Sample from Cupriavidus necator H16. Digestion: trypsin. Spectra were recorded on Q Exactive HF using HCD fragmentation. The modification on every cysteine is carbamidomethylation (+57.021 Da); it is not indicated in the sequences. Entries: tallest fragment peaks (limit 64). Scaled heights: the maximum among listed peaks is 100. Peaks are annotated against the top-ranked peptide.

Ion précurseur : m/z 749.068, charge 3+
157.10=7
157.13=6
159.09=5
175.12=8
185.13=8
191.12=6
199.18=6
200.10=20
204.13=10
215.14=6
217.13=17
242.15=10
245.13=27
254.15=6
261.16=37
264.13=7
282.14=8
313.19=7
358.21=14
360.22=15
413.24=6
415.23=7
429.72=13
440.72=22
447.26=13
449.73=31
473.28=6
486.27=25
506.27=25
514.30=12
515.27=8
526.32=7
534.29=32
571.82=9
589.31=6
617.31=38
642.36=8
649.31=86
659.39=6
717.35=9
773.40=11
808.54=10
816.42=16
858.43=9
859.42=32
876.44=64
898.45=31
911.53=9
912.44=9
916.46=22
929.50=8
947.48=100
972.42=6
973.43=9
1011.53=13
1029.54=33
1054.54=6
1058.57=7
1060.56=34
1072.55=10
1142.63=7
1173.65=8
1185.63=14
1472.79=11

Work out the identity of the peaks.
y2 204.13
y3 261.16
y4 360.22
y5 447.26
y6 534.29
y7 649.31
y9 876.44
y10 947.48
y11 1060.56
y12 1173.65
y15 1472.79
b2 157.10
b3 254.15
b5 514.30
b6 642.36
b7 773.40
b10 1072.55
b11 1185.63
y9-H2O 858.43
y9-NH3 859.42
y9-H2O 2+ 429.72
b10-H2O 1054.54
internal-LA-CO 157.13
internal-LA 185.13
internal-AQ 200.10
internal-TL 215.14
internal-PF-CO 217.13
internal-IQ 242.15
internal-PF 245.13
internal-LAQ 313.19
internal-PFI 358.21
internal-PTTL 413.24
internal-PFIQ 486.27
internal-PTTLL 526.32
internal-PFIQM 617.31

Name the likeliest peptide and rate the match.
GVPFIQMPTTLLAQVDSSVGGK, 0.99

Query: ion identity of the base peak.
m/z 947.48 is identified as y10, representing the last 10 residues (AQVDSSVGGK), charge 1+.